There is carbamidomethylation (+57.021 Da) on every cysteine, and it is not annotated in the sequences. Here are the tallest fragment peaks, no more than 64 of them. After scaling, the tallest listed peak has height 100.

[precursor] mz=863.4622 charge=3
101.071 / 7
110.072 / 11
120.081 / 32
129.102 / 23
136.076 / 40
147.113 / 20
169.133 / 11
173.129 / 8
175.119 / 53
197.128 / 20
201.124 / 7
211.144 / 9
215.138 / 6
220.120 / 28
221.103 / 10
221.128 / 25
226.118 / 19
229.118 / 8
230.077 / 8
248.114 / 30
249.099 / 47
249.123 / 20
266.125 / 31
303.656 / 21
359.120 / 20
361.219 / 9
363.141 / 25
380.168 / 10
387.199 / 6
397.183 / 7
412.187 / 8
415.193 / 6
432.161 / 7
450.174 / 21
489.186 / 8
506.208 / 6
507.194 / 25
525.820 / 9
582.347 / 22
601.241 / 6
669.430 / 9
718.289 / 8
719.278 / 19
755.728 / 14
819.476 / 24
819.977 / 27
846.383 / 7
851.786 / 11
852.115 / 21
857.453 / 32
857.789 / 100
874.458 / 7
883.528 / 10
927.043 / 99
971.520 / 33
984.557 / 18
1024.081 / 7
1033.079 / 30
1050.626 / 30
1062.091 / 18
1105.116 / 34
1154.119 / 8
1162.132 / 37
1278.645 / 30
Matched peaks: 175.12 -> y1 +R, 582.35 -> y5, 819.48 -> y16++, 883.53 -> y17++ +K, 927.04 -> y18++ +S, 984.56 -> y19++ +N(deam), 1033.08 -> y20++ +P, 1105.12 -> y22++ +SG, 1162.13 -> y23++ +N, 266.13 -> b2 +QH, 380.17 -> b3 +N, 1024.08 -> y20-H2O++, 248.11 -> b2-H2O, 249.10 -> b2-NH3, 363.14 -> b3-NH3, 450.17 -> b4-NH3, 506.21 -> b5-H2O, 507.19 -> b5-NH3, 718.29 -> b7-H2O, 719.28 -> b7-NH3, 101.07 -> a1, 857.45 -> precursor-H2O+++, 857.79 -> precursor-NH3+++, 169.13 -> PV-CO internal, 197.13 -> PV internal, 215.14 -> LT internal, 110.07 -> immonium H, 120.08 -> immonium F, 819.98 -> y16++ M+1
Rank 1: QHNSGPN(deam)SKPVVSFIAGLTAPPGRR - 0.90
Mods: deamidation on N7; Bond coverage: 9 of 24; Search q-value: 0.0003; Measured neutral mass: 2587.365 Da; Residues whose order the peaks leave open: Q1-H2, S4-G5, P10-A20, P21-R24

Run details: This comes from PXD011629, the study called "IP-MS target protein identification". Sample conditions: material: SDS-PAGE gel band of immunoprecipitate; treatment: immunoprecipitation with monoclonal antibody; extract: antibody pull-down, in-gel digest. enzyme=trypsin. For these spectra the fragmentation method was HCD.